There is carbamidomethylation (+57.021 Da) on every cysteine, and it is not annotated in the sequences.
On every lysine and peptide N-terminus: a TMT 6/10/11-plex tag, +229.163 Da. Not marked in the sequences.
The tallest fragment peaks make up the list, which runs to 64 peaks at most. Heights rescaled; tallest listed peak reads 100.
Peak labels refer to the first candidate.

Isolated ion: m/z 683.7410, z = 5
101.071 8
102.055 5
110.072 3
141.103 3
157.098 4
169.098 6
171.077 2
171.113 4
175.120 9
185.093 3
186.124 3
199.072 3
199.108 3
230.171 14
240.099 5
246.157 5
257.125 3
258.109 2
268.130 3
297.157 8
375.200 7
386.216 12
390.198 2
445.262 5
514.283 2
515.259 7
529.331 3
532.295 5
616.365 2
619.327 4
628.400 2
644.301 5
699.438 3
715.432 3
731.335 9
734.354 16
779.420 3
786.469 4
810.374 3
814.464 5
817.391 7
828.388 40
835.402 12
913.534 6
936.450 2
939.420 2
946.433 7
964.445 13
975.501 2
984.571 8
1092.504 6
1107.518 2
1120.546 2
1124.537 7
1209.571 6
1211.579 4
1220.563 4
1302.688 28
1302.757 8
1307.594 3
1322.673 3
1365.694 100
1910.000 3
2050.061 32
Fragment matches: y(1) +R 175.120 | y(4) +GPG 386.216 | y(5) +E 515.259 | y(6) +E 644.301 | y(7) +S 731.335 | y(8) +P 828.388 | y(11) +PAQ 1124.537 | y(18) 1910.000 | b(2) +SQ 445.262 | b(3) +S 532.295 | b(4) +S 619.327 | b(5) +D 734.354 | b(6) +T 835.402 | b(7) +E 964.445 | b(8) +Q 1092.504 | b(9) +Q 1220.563 | b(10) +S 1307.594 | y(8)-H2O 810.374 | y(9)-NH3 939.420 | y(11)-NH3 1107.518 | b(3)-H2O 514.283 | b(6)-H2O 817.391 | b(7)-H2O 946.433 | a(7) 936.450 | int(PAQ) 297.157 | int(GGGK) 529.331 | imm Q 101.071 | imm E 102.055 | tag ion 230.171
Proposed sequence: SQSSDTEQQSPTSGGGKVAPAQPSEEGPGR
Probability: 99%
Theoretical neutral mass: 3413.6701 Da; Explained intensity: 44%; Bond coverage: 17 of 29; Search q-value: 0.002; From protein: Eukaryotic translation initiation factor 4B (EIF4B, P23588); Species: Homo sapiens; Measured neutral mass: 3413.669 Da; Order not shown by the fragments: S1-Q2, P11-T12, S13-A19, P20-Q22, G27-G29

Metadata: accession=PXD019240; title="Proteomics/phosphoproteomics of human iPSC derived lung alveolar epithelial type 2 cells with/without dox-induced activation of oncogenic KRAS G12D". Sample source (organism): Homo sapiens. The sample: strain: iPSC line with NKX2-1 GFP and SFTPC tdTomato reporters; material: iPSC-derived alveolar epithelial type 2 cells; genotype: doxycycline-inducible KRAS G12D in AAVS1; extract: whole proteome; tmt mix: doxycycline vs vehicle. Digest: trypsin. These spectra were measured on Q Exactive HF-X. Peaks come from MaxQuant's processed lists, in which most multiply charged fragments are given as 1+.